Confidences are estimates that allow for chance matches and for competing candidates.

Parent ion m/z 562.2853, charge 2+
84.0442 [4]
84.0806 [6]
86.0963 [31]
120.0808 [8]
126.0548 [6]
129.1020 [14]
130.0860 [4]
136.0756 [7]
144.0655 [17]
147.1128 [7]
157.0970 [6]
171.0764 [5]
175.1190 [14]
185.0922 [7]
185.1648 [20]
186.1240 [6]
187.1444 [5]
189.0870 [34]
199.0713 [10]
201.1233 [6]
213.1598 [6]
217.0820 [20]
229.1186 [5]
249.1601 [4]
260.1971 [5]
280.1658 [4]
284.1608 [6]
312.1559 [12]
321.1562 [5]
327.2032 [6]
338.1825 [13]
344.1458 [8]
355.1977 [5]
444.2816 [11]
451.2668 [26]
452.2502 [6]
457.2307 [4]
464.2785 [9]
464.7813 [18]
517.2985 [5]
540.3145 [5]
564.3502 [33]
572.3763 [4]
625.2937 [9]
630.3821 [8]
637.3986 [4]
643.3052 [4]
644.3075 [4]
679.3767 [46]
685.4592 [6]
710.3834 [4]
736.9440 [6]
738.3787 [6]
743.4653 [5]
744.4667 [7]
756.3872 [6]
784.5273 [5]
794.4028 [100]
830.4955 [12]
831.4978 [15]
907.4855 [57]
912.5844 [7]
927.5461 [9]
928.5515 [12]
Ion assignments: {"y1": 175.1190, "y2": 338.1825, "y3": 451.2668, "y4": 564.3502, "y5": 679.3767, "y6": 794.4028, "y7": 907.4855, "b2": 217.0820, "y2-NH3": 321.1562, "b2-H2O": 199.0713, "b3-H2O": 312.1559, "a2": 189.0870, "int LD-CO": 201.1233, "int LD": 229.1186, "int LDD": 344.1458, "int LDDI": 457.2307, "imm L/I": 86.0963, "imm Y": 136.0756}
Match: DTLDDILYR
Match confidence: 99%
Formula: C49H78N12O18
Calculated monoisotopic mass: 1122.5557 Da
Error: +0.3 ppm
Bonds covered: 7 of 8
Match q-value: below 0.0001
Measured neutral mass: 1122.556 Da
Residues whose order the peaks leave open: D1-T2

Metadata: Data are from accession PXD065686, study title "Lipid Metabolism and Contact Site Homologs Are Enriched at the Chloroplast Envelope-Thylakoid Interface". The sample is from Lathyrus oleraceus. Experimental condition: material: chloroplast membrane fraction; extract: sucrose gradient membrane fraction, in-gel tryptic digest. The peptides result from digestion with trypsin. Instrument = Orbitrap Eclipse.